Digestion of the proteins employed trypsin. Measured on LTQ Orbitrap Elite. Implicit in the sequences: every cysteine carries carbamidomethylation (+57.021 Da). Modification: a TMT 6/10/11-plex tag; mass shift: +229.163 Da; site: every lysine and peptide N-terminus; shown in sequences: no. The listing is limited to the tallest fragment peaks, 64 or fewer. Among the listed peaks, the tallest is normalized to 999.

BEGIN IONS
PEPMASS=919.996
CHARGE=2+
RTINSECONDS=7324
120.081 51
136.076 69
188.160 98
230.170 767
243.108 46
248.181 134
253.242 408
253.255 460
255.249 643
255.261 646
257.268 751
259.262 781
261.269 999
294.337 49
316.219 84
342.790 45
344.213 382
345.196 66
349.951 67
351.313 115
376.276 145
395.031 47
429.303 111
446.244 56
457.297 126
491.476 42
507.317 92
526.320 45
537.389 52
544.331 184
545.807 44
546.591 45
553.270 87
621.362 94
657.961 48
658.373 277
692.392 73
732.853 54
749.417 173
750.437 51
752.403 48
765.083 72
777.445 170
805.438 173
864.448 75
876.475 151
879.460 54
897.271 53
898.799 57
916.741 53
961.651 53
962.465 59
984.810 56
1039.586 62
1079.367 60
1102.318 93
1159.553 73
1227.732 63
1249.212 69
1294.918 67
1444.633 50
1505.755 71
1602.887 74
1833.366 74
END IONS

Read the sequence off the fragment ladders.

At charge 2+, a precursor m/z of 919.996 gives a neutral mass of 1837.977 Da.

We read the y series from the C-terminus, starting from water plus a proton (19.018):
y1 376.276: +357.258 = K(+229.16)
y2 507.317: +131.041 = M
y3 621.362: +114.045 = N
y4 692.392: +71.030 = A
y5 749.417: +57.025 = G
y6 864.448: +115.031 = D
Whole peptide (MH+) minus the last y ion: 974.54 = an open gap

b ions in order from the N-terminus, measured from a proton (1.007):
b1 344.213: +343.206 = N with the terminal +229.16
b2 457.297: +113.084 = L/I
b3 544.331: +87.034 = S
b4 658.373: +114.042 = N
b5 805.438: +147.065 = F
b6 876.475: +71.037 = A

Given the precursor mass, the b ion at 876.475 and the y ion at 864.448 break bonds that are 99.07 apart: V

Matched peptide: NLSNFAVDGANMK. Calculated mass: 1837.976 Da. Caveat: nothing in these steps tells L from I.

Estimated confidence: very high
What each peak is:
m/z 120.08: imm F
m/z 230.17: whole tag
m/z 243.11: internal-GAN
m/z 316.22: a1
m/z 344.21: b1
m/z 376.28: y1
m/z 429.30: a2
m/z 457.30: b2
m/z 507.32: y2
m/z 526.32: b3-H2O
m/z 544.33: b3
m/z 621.36: y3
m/z 658.37: b4
m/z 692.39: y4
m/z 749.42: y5
m/z 777.45: a5
m/z 805.44: b5
m/z 864.45: y6
m/z 876.48: b6